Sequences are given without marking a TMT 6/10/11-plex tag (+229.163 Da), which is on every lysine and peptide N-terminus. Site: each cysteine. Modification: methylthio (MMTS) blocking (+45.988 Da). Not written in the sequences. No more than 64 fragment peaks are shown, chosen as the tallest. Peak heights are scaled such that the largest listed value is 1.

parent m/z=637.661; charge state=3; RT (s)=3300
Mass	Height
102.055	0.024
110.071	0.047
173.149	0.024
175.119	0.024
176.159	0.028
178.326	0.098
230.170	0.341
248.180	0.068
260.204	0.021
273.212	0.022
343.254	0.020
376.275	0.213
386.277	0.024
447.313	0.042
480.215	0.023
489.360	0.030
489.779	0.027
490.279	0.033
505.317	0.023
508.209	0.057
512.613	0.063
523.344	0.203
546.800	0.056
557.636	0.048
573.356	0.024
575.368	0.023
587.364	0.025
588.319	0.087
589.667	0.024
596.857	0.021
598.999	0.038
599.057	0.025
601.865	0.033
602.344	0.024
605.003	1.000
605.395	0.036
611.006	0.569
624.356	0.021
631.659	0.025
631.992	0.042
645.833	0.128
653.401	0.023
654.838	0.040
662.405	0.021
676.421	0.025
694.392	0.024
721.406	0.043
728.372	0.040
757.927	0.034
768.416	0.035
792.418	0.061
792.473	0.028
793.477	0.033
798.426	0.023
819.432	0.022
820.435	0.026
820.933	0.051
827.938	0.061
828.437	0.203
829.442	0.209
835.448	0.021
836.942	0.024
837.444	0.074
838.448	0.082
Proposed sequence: CEIKNT(ph)DFK
Estimated confidence: 0.99
Not ruled out: none in contention
Formula: C72[13C]12H139N15[15N]3O25PS2
Share of listed intensity explained: 48%
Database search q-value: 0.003
From protein: Titin (Ttn, A2ASS6)
Location: 25461-25469
Observed mass: 1909.961 Da
Order taken from the database: C1-E2, I3-K4, T6-D7
Fragment ions:
376.275 y1+
523.344 y2+
508.209 b2+
489.779 b4++
546.800 b5++
721.406 y4-H3PO4+
835.448 y5-H3PO4+
596.857 y6-H3PO4++
653.401 y7-H3PO4++
588.319 b6-H3PO4++
645.833 b7-H3PO4++
480.215 a2+
605.003 p-H3PO4+++
631.659 p-H2O+++
631.992 p-NH3+++
102.055 imm. E
230.170 tag ion
490.279 b4++ isotope

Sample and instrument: The sample was sourced from Mus musculus. Protein digestion was performed with trypsin. Instrument of acquisition: Orbitrap Fusion Lumos.